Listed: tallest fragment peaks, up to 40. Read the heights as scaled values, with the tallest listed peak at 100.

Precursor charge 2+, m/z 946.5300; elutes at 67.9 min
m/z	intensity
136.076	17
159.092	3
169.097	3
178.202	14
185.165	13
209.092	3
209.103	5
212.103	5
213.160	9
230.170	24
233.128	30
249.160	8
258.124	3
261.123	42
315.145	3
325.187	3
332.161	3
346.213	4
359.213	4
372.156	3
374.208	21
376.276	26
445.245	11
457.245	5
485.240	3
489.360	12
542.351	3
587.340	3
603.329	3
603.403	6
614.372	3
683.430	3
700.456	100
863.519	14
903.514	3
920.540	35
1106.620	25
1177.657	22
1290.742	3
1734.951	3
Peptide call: IVEPYIAWGYPNLK[TMT6plex] - 99%
Molecular formula: C90[13C]4H139N18[15N]O22
Calculated mass: 1891.0447 Da
Explained intensity: 86%
Backbone bonds with an ion: 10 of 13
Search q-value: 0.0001
From protein: Large ribosomal subunit protein uL30 (Rpl7, P14148)
Residues: 157-170
Observed mass: 1891.045 Da
Order not shown by the fragments: I1-V2, E3-Y5
Ion assignments: y1 (376.28), y2 (489.36), y3 (603.40), y4 (700.46), y5 (863.52), y6 (920.54), y7 (1106.62), y8 (1177.66), y9 (1290.74), b2 (213.16), y4-NH3 (683.43), y6-NH3 (903.51), a2 (185.17), internal-PN (212.10), internal-PY-CO (233.13), internal-AW (258.12), internal-PY (261.12), internal-AWG (315.15), internal-PNL (325.19), internal-PYI (374.21), internal-PYIA (445.25), immonium Y (136.08), immonium W (159.09), intact tag (230.17)

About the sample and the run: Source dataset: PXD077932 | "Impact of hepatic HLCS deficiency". Derived from Mus musculus. The sample: run type: fraction series; material: liver; genotype: Hlcs floxed; time: 24 h fasted; tmt mix: eGFP-injected control and iCre-injected Hlcs liver knockout; fraction: 10. The proteins were cleaved with trypsin. Mass spectrometer Orbitrap Fusion Lumos, fragmentation HCD.